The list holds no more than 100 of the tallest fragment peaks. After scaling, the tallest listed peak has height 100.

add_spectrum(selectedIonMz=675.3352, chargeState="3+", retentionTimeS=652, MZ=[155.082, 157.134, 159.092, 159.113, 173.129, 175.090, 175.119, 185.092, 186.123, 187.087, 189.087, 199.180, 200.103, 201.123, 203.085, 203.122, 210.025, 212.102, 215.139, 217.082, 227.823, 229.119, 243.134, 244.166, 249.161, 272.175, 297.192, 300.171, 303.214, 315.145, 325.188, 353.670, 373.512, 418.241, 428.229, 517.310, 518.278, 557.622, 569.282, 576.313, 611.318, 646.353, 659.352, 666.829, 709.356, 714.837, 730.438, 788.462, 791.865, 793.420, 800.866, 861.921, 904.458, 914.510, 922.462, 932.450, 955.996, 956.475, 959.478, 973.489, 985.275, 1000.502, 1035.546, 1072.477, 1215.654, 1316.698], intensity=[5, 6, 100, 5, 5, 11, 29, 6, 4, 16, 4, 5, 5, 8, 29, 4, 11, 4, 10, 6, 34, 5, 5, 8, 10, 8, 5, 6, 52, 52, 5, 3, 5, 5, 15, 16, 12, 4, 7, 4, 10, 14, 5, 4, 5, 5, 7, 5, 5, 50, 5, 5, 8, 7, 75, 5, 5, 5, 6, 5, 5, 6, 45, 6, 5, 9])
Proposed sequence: AMVENYTDEQIWQLKR
Estimated probability: 90%
Mods: none | Precursor mass error: +0.2 ppm | Explained intensity: 31% | Backbone bonds with an ion: 7 of 15 | Order taken from the database: A1-M2, E4-Y6, D8-I11, W12-L14
What each peak is:
* 159.092 = imm(W)
* 303.214 = y2
* 203.085 = b2
* 175.119 = y1
* 428.229 = int(QIW)
* 175.090 = a2
* 1316.698 = y10
* 730.438 = y5
* 1215.654 = y9
* 861.921 = y13²⁺

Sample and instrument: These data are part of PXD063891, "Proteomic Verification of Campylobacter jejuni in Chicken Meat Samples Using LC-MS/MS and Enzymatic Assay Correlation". Bacterial colonies isolated from retail chicken meat, screened with a chromogenic hippuricase assay for Campylobacter jejuni, were analysed by shotgun proteomics to verify species identity. Isolates with both positive and negative enzymatic results were included. Experimental condition: material: bacterial colonies isolated from retail chicken meat; medium: selective agar, microaerobic, 37 °C; extract: whole-cell lysate, in-gel trypsin digest. The digesting enzyme was trypsin. Spectra were acquired on Orbitrap Exploris 240.